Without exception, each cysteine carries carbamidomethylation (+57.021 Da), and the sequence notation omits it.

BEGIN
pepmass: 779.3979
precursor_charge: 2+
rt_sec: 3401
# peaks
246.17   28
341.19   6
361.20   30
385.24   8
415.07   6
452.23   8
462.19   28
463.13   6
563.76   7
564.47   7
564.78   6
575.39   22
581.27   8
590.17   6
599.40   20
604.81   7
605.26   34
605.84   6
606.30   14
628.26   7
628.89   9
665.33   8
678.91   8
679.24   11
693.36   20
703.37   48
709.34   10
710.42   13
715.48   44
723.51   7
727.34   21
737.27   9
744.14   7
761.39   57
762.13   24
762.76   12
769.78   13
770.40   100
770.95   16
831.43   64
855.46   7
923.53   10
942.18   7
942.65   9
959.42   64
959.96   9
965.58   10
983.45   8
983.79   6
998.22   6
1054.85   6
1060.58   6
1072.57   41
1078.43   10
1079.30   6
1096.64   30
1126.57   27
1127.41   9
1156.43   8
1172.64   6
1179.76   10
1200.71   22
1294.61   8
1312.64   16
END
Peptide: ATGQQLQQQLTDAR
Estimated confidence: 99%
Other possibilities: none found
Molecular formula: C63H108N22O24
Calculated mass: 1556.7907 Da
Precursor error: -6.1 ppm
Explained intensity: 58%
Backbone bonds with an ion: 12 of 13
Protein match: MICOS complex subunit (AB1Y20_002004, A0AB34J9C3)
Taxon: Prymnesium parvum
Precursor neutral mass: 1556.781 Da
Fragment annotation: 770.40 (prec-H2O++); 959.42 (y8); 831.43 (y7); 703.37 (y6); 1072.57 (y9); 1096.64 (b10); 361.20 (y3); 246.17 (y2); 462.19 (y4); 575.39 (y5); 1200.71 (y10); 727.34 (b7); 693.36 (y12++); 599.40 (b6); 1312.64 (b12); 710.42 (b7-NH3); 709.34 (b7-H2O); 965.58 (b9-H2O); 1294.61 (b12-H2O); 581.27 (b6-H2O); 983.45 (b9); 665.33 (y11++); 855.46 (b8); 744.14 (y13++); 341.19 (b4-NH3); 463.13 (y4 13C)

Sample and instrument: The sample was obtained from Prymnesium parvum. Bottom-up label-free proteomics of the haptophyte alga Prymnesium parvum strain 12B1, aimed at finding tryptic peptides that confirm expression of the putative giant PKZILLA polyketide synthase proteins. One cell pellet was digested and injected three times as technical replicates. The sample: strain: 12B1; material: lyophilized cell pellet; extract: tryptic peptides (urea/SDS lysate). Peptides were produced with trypsin as the protease. How were the spectra acquired? On Orbitrap Fusion, using CID. Fragment m/z values are accurate only to about 0.5.